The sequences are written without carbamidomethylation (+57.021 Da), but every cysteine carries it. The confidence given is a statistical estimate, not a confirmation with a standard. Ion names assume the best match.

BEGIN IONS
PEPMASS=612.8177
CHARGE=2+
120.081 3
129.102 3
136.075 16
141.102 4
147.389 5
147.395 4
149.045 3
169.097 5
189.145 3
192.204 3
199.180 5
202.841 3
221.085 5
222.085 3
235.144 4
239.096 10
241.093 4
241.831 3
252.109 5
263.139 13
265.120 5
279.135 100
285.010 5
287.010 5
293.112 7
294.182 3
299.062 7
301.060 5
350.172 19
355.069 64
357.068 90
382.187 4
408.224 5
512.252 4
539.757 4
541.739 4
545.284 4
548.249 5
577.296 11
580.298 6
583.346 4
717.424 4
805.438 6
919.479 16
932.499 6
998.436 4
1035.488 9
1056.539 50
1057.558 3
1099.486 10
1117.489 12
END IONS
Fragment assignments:
294.18 y2
408.22 y3
545.28 y4
805.44 y6
919.48 y7
1056.54 y8
577.30 y9(2+)
169.10 b2
539.76 b9(2+)
129.10 y1-18
141.10 a2
120.08 immonium F
Proposed peptides:
  APHNFLHNFK, probability 0.99
Precursor mass error: +0.7 ppm
Share of listed intensity explained: 20%
Taxon: Trichoplusia ni
Observed mass: 1223.621 Da
Residues whose order the peaks leave open: F5-L6

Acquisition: Organisms in this study: Spodoptera frugiperda and Trichoplusia ni. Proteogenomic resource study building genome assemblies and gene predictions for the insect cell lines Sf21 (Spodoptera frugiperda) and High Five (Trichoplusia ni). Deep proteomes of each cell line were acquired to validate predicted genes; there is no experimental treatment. The sample: strain: High Five; material: cells; extract: tryptic peptides, high pH reversed-phase prefractionated; method: MaxQuant Andromeda peak list, HCD FTMS. Proteolysis: trypsin. Processing: isotope clusters collapsed and converted to charge 1; other peaks left as measured.